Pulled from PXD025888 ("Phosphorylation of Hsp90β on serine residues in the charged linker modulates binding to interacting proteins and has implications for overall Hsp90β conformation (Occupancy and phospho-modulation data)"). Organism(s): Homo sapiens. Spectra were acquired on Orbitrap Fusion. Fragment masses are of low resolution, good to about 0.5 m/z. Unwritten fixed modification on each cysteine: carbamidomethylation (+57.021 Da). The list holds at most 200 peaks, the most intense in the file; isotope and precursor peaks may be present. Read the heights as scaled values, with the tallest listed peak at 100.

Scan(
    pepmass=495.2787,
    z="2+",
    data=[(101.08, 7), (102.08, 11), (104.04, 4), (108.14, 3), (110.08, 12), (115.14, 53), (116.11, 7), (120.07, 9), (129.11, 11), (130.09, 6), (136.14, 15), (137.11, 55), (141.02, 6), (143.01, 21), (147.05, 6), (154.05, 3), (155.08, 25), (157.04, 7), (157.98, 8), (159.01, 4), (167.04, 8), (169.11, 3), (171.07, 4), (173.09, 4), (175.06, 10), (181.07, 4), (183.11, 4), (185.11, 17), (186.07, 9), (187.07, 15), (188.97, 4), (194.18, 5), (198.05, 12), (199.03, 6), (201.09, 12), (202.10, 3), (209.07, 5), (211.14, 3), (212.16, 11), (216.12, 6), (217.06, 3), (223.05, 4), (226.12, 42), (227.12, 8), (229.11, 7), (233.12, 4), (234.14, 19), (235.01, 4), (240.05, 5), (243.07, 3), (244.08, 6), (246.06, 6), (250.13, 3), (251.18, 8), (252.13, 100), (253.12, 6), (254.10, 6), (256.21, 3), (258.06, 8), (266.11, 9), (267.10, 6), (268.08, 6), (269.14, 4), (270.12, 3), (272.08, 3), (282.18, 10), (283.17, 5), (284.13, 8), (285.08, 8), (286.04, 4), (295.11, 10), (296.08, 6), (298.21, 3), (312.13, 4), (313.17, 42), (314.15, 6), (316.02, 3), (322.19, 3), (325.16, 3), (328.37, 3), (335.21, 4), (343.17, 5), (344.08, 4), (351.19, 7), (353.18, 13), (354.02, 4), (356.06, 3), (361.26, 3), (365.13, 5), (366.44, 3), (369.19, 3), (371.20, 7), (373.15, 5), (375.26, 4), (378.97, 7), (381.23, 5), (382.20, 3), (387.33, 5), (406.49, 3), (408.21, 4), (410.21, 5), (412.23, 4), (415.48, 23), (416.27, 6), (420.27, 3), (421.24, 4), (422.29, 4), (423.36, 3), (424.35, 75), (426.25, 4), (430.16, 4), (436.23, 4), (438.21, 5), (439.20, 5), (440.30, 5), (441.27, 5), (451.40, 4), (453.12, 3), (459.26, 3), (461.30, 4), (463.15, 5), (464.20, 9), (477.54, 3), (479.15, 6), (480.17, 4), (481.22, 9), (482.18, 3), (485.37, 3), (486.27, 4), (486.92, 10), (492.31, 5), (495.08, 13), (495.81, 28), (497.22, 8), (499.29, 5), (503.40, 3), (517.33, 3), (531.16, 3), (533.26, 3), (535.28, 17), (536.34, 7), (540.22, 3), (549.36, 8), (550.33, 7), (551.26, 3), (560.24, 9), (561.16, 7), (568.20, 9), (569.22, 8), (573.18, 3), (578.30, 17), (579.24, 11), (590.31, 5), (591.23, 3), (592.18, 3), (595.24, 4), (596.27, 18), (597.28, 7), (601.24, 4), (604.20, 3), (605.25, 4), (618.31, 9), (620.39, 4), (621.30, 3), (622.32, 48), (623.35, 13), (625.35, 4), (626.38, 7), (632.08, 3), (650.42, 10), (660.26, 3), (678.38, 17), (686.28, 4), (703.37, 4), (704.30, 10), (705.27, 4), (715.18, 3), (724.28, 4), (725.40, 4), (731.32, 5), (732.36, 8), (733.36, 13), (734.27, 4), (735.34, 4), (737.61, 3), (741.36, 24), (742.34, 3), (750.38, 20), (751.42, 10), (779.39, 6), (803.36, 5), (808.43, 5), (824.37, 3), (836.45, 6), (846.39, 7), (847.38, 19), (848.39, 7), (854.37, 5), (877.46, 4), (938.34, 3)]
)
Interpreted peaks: 115.14 [a2], 137.11 [y1-H2O], 143.01 [b2], 155.08 [y1], 212.16 [a3], 234.14 [y2-H2O], 240.05 [b3], 252.13 [y2], 424.35 [y8++], 535.28 [y5], 536.34 [y5 M+1], 622.32 [y6], 623.35 [y6 M+1], 733.36 [y7-NH3], 734.27 [y7-NH3 M+1], 750.38 [y7], 751.42 [y7 M+1], 847.38 [y8], 848.39 [y8 M+1]
Putative peptide: AAPQSPSVPK(+8)
Confidence in the match: 99%
Chemical formula: C37[13C]6H72N10[15N]2O14; Intensity explained: 31%; Protein match: Nuclear pore complex protein Nup155 (NUP155, O75694); Position in protein: 988-997; Protein's organism: Homo sapiens